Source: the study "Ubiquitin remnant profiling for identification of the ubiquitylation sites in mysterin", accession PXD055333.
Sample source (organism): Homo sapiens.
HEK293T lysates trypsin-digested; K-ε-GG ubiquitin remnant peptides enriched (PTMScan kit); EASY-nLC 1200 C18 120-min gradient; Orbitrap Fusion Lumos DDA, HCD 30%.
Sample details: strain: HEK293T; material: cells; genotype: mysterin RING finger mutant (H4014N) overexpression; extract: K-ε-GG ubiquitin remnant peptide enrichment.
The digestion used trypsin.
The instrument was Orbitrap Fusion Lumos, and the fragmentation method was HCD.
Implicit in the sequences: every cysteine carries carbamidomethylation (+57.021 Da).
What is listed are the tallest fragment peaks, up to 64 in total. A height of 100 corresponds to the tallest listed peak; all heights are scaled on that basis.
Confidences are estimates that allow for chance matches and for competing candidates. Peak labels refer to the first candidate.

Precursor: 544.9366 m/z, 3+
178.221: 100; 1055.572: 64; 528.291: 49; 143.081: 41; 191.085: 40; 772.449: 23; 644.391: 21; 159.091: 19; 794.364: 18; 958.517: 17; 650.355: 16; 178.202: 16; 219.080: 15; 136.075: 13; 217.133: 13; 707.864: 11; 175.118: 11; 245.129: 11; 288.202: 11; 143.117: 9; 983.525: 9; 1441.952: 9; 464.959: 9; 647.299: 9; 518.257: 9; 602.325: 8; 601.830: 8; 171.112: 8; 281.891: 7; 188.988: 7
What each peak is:
y7 1055.572
y7++ 528.291
a2 191.085
y5 772.449
y4 644.391
W immonium 159.091
y6 958.517
y9++ 650.355
b2 219.080
internal-PF-CO 217.133
y10++ 707.864
y1 175.118
internal-PF 245.129
y8++ 601.830
Proposed peptides: {"SMDPFPWQQK(gg)VR": "99%"}
Formula: C73H109N21O20S | Calculated monoisotopic mass: 1631.7878 Da | Matched intensity: 53% | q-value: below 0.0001 | From protein: LIM domain kinase 2 (LIMK2, P53671) | Residues the ladder does not order: S1-M2, Q9-V11